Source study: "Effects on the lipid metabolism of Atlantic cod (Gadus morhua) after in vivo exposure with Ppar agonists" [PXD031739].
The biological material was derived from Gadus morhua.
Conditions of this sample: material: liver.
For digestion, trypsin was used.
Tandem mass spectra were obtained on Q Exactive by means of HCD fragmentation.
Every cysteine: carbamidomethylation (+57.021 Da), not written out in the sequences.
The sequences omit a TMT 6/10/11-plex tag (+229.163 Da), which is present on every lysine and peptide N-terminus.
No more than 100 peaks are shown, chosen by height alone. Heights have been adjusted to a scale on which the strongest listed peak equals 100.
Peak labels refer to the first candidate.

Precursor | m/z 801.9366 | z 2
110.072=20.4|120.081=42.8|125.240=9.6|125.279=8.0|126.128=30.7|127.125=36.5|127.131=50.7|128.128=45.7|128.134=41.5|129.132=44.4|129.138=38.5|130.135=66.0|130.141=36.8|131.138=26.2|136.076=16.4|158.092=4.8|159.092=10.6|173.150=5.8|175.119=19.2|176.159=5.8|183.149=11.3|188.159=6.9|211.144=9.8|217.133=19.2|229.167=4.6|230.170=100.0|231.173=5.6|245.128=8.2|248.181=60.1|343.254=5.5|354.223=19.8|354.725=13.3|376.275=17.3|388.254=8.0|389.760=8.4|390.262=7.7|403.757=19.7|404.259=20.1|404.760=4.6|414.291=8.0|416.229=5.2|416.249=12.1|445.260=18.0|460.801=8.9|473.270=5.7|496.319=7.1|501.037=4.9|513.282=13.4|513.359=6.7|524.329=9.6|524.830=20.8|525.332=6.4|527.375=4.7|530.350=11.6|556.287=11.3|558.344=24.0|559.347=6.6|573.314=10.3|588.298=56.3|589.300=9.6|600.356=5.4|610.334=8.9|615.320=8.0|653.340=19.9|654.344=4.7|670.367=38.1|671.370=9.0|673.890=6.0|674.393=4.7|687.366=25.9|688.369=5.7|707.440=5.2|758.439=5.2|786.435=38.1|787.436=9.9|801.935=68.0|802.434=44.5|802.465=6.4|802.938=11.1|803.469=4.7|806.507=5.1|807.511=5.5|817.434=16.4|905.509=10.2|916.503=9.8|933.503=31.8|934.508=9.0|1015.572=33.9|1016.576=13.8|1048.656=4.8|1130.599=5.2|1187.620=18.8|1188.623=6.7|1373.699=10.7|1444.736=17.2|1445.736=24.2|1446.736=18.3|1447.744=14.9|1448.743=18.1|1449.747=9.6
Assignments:
175.119,y1
573.314,y5
670.367,y6
817.434,y7
916.503,y8
1015.572,y9
1130.599,y10
1187.620,y11
416.249,b1
473.270,b2
588.298,b3
687.366,b4
786.435,b5
933.503,b6
158.092,y1-NH3
556.287,y5-NH3
653.340,y6-NH3
388.254,a1
758.439,a5
905.509,a6
801.935,prec²⁺
120.081,imm F
159.092,imm W
230.170,cleaved tag
126.128,tag reporter
127.125,tag reporter
127.131,tag reporter
128.128,tag reporter
128.134,tag reporter
129.132,tag reporter
129.138,tag reporter
130.135,tag reporter
130.141,tag reporter
131.138,tag reporter
231.173,cleaved tag M+1
589.300,b3 M+1
654.344,y6-NH3 M+1
671.370,y6 M+1
688.369,b4 M+1
787.436,b5 M+1
802.434,prec²⁺ M+1
802.938,prec²⁺ M+2
934.508,b6 M+1
1016.576,y9 M+1
1188.623,y11 M+1
Hits:
1. WGDVVFPPPFGR (99%)
Modifications: only the fixed ones | Elemental formula: C76[13C]4H112N17[15N]O17 | Calculated monoisotopic mass: 1601.8557 Da | Precursor mass error: +1.8 ppm | Intensity explained: 64% | Bonds covered: 8 of 11 | From protein: ATP-citrate synthase (ACLY, A0A8C4YU37) | Protein positions: 233-244 | Order not fixed by the main ion series: P8-G11